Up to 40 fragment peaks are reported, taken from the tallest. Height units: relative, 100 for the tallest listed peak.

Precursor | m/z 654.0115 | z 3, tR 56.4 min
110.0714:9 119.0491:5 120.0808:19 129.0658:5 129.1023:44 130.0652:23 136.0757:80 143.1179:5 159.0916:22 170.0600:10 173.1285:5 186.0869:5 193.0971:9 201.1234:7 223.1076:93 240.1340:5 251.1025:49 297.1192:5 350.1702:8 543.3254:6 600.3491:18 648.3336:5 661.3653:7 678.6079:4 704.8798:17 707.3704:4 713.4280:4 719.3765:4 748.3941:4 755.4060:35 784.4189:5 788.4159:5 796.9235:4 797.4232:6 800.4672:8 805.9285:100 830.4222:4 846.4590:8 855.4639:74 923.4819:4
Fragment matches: 805.9285 = y15++; 223.1076 = a2; 136.0757 = imm Y; 855.4639 = y16++; 251.1025 = b2; 755.4060 = y14++; 600.3491 = y6; 704.8798 = y13++; 846.4590 = y16-H2O++; 800.4672 = y8; 350.1702 = b3; 201.1234 = int VT; 661.3653 = y12++; 543.3254 = y5; 797.4232 = y15-NH3++; 648.3336 = precursor-NH3+++; 173.1285 = int VT-CO; 713.4280 = y7; 796.9235 = y15-H2O++
Suggested sequence: SYVTTSTRTYSLGSALRP
ID confidence: 0.99
PTMs: none; Precursor mass error: +3.3 ppm; Matched intensity: 73%; Backbone bonds with an ion: 9 of 17; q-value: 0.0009; From protein: Vimentin (VIM, P08670); Residues: 29-46; Order taken from the database: S1-Y2, T7-Y10, S14-P18

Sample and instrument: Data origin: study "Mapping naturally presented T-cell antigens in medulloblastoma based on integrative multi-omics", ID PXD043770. Organism: Homo sapiens. Sample details: material: brain tumor tissue; clinical group: medulloblastoma; extract: HLA class II immunoprecipitation (Tü39 and L243). No digest: the peptides were measured without adding a protease. The spectra come from Orbitrap Fusion Lumos, and fragmentation was by HCD.